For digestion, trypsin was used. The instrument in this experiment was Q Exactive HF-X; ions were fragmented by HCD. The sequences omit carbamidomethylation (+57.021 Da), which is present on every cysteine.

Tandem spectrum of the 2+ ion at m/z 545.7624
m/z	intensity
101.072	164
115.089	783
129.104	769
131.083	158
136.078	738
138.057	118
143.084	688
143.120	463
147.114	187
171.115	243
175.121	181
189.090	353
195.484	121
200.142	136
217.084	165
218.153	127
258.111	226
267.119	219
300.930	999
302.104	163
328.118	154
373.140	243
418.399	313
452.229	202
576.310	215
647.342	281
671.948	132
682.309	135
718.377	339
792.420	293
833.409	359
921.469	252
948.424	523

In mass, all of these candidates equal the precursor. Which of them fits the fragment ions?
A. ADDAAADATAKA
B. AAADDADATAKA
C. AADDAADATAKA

Best fit: C

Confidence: 99%
Marked peaks:
115.09 a2
143.08 b2
200.14 y2-H2O
218.15 y2
258.11 b3
302.10 int(ADD)
373.14 b4
576.31 y6
647.34 y7
718.38 y8
833.41 y9
948.42 y10